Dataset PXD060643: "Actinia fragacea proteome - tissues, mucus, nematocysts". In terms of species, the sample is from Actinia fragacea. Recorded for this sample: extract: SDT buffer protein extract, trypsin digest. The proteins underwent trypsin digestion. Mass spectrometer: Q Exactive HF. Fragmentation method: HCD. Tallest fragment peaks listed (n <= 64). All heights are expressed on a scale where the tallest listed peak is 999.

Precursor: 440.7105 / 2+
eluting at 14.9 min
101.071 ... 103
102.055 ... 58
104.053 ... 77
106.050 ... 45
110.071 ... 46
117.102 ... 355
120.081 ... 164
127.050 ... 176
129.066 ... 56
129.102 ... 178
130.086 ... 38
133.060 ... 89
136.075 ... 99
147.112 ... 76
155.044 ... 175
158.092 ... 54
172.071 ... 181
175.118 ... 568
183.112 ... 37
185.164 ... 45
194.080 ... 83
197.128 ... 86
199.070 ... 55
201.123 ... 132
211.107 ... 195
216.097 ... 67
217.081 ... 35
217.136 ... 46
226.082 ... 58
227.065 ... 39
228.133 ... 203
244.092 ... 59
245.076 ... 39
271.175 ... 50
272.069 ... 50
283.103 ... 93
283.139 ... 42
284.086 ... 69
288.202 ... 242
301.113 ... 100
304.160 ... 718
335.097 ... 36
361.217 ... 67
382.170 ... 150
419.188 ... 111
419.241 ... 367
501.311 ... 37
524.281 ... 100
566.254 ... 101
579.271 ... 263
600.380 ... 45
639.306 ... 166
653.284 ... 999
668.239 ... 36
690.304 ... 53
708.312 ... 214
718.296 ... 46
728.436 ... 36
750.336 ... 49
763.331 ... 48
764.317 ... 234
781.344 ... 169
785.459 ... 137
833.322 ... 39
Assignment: VQSFDER
Confidence in the match: 99%
Chemical formula: C37H57N11O14; Theoretical neutral mass: 879.4086 Da; Explained intensity: 47%; Backbone bonds with an ion: 6 of 6; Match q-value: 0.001; Protein: Major antigen-like (LOC116302485, A0A6P8ILG1); Neutral mass: 879.406 Da
Identified fragments: 101.071 [imm Q] | 102.055 [imm E] | 120.081 [imm F] | 158.092 [y1-NH3] | 175.118 [y1] | 211.107 [b2-NH3] | 216.097 [internal QS] | 217.081 [internal DE-CO] | 227.065 [internal DE-H2O] | 228.133 [b2] | 245.076 [internal DE] | 304.160 [y2] | 382.170 [y6-H2O 2+] | 419.188 [y3] | 566.254 [y4] | 653.284 [y5] | 763.331 [y6-H2O] | 764.317 [y6-NH3] | 781.344 [y6]